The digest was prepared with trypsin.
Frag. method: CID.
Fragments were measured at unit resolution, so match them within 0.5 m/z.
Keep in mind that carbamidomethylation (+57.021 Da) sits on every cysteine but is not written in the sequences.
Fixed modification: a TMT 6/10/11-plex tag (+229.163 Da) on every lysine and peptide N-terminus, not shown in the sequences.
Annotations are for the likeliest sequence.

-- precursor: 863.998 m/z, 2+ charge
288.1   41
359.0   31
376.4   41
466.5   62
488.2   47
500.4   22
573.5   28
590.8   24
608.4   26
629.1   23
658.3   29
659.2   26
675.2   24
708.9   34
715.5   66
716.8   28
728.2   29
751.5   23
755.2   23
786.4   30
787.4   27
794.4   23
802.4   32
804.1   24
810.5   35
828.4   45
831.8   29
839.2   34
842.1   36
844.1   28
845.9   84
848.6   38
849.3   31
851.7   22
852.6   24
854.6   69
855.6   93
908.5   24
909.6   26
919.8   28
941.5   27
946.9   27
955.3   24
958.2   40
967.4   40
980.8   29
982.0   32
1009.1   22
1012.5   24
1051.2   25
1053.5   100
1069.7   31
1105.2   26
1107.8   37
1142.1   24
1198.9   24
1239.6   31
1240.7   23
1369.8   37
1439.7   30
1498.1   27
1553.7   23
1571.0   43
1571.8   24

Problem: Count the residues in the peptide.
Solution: 13 amino acid residues.

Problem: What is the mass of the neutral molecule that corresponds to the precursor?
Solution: It comes to 1725.981 Da, via (m/z − 1.00728) × 2.

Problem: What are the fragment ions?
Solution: 288.1 is y2 +LR | 658.3 is y6 | 786.4 is y7 +Q | 1012.5 is y9 +II | 1239.6 is y11 +LN | 488.2 is b2 +EE | 715.5 is b4 +LN | 828.4 is b5 +I | 941.5 is b6 +I | 1069.7 is b7 +Q | 1439.7 is b11 | 810.5 is b5-H2O | 854.6 is prec-H2O^2 | 1240.7 is y11 13C

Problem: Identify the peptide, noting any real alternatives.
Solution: EELNIIQGALELR
P(correct): 0.99

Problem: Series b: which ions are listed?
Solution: b2, b4, b5, b6, b7 and b11.

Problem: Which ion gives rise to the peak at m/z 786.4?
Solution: The ion y7 gives the peak at m/z 786.4; it corresponds to the last 7 residues (QGALELR), charge 1+.

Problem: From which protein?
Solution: Metal transporter CNNM1 (CNNM1, Q9NRU3), residues 413 to 425 (other genes whose proteins hold it: 1).